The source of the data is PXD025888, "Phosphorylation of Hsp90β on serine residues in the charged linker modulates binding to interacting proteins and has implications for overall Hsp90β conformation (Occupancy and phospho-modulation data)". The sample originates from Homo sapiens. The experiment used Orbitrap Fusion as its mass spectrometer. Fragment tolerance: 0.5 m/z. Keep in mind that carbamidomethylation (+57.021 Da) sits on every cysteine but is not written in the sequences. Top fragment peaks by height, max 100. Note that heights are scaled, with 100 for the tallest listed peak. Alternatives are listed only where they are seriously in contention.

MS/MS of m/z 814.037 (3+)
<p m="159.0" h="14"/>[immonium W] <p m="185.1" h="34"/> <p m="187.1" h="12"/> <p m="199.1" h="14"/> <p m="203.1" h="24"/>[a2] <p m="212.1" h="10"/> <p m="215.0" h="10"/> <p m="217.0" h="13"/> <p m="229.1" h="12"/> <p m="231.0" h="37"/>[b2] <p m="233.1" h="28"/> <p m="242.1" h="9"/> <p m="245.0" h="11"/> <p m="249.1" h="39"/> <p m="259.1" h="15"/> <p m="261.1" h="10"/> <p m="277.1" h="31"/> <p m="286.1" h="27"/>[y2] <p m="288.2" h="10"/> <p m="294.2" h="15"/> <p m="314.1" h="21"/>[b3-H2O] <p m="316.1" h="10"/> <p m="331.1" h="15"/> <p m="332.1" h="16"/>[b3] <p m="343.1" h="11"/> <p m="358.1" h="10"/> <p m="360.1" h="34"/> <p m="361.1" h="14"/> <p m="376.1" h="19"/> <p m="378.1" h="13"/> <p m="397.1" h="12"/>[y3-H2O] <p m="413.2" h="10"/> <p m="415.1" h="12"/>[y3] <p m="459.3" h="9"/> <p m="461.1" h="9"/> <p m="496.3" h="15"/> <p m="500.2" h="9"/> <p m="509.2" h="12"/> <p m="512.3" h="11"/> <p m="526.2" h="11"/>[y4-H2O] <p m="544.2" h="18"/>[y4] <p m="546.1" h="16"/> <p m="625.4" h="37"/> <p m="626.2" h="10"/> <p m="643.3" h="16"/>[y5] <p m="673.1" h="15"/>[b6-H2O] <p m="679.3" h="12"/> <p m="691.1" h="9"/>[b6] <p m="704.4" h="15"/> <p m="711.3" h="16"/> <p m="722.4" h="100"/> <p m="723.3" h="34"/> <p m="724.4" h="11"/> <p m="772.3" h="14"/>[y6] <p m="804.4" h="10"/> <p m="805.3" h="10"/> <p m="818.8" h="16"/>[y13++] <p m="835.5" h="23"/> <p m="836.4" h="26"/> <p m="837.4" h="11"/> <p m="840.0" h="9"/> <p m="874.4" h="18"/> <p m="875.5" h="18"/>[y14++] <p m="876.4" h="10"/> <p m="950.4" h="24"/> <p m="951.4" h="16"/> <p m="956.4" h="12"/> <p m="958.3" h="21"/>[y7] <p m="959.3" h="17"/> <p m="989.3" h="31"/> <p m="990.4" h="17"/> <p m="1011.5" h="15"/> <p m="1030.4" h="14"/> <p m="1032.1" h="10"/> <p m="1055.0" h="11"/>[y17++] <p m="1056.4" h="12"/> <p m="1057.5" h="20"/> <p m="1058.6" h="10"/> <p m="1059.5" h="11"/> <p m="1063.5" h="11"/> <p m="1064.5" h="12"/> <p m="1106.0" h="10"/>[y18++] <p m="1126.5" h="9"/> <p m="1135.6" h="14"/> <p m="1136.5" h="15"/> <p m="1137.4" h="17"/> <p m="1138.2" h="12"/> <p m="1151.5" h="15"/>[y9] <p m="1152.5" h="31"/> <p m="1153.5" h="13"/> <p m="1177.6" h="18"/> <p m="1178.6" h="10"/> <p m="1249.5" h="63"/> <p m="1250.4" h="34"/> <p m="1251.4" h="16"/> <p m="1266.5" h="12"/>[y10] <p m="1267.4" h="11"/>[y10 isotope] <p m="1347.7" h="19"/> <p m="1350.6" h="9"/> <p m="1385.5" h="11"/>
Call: DDTDDEIAK[Label:13C(6)15N(2)]YDGK[Label:13C(6)15N(2)]WEVEEMK[Label:13C(6)15N(2)] - firm, 99%
Matched intensity: 21% | Bond coverage: 12 of 19 | Protein's organism: Homo sapiens | Observed mass: 2439.089 Da | Stretches of unproven order: D4-E6, A8-Y10, G12-K13, M19-K20